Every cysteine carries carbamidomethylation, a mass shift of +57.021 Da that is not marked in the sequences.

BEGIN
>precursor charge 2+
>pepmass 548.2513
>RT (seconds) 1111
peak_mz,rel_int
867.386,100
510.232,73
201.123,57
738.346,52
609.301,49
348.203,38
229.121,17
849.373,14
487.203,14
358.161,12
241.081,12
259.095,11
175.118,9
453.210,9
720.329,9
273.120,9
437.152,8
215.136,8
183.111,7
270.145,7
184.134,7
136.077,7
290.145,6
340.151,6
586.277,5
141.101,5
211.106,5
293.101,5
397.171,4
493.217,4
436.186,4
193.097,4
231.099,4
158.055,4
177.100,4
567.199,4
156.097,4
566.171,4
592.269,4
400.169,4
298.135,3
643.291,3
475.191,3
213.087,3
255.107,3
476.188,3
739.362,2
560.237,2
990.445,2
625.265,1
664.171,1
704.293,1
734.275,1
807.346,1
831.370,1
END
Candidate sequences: {"DIEEVGYDR": "near certain"}
Elemental formula: C46H70N12O19; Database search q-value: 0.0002; Measured neutral mass: 1094.488 Da
Matched peaks: 136.077: immonium Y, 175.118: y(1), 201.123: a(2), 211.106: b(2)-18, 229.121: b(2), 231.099: EE-28 internal, 241.081: EE-18 internal, 259.095: EE internal, 273.120: y(2)-17, 290.145: y(2), 340.151: b(3)-18, 358.161: b(3), 436.186: y(3)-17, 453.210: y(3), 487.203: b(4), 510.232: y(4), 586.277: b(5), 592.269: y(5)-17, 609.301: y(5), 643.291: b(6), 720.329: y(6)-18, 738.346: y(6), 849.373: y(7)-18, 867.386: y(7)

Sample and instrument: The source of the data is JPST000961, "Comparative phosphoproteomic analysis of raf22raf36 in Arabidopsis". Sample organism: Arabidopsis thaliana. Protease: trypsin. Analysis was carried out on TripleTOF 5600.